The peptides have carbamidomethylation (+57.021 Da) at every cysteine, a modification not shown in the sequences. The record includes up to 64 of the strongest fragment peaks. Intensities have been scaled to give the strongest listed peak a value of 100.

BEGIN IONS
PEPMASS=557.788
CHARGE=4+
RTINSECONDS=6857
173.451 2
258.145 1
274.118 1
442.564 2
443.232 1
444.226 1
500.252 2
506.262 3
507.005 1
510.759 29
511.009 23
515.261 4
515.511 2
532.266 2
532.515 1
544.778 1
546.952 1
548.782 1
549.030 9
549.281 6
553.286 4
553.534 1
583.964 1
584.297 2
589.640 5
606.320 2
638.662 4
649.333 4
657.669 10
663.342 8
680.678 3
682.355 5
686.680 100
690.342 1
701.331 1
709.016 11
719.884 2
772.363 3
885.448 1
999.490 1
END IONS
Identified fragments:
* 506.262 = y8²⁺
* 606.320 = y10²⁺ +VT
* 663.342 = y11²⁺ +N
* 442.564 = y11³⁺
* 719.884 = y12²⁺ +L
* 546.952 = y14³⁺ +EA
* 589.640 = y15³⁺ +Q
* 638.662 = y16³⁺ +F
* 657.669 = y17³⁺ +G
* 686.680 = y18³⁺ +S
* 515.261 = y18⁴⁺
* 258.145 = b3 +GLS
* 444.226 = b5-H2O
* 701.331 = b7-H2O
* 772.363 = b8-H2O
* 885.448 = b9-H2O
* 999.490 = b10-H2O
* 553.286 = precursor-H2O⁴⁺
* 553.534 = precursor-NH3⁴⁺
* 515.511 = y18⁴⁺ M+1
What it could be:
#1 GLSGFQEALNVTSHRVEMPR - probable
Modifications: none
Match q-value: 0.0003
From protein: Traf2 and NCK-interacting protein kinase (Tnik, P83510)
Organism: Mus musculus
Measured neutral mass: 2227.123 Da
Residues the ladder does not order: G1-L2, E7-A8, V11-T12, S13-R20

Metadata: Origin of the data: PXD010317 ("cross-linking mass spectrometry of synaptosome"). The sample analysed here came from Mus musculus. Conditions of this sample: run type: fraction series; strain: C57BL/6; material: cerebellum; extract: synaptosome fraction; treatment: DSSO cross-linking; fraction: SCX fraction 19. Digestion: trypsin. Recorded with CID fragmentation (instrument: LTQ Orbitrap Elite).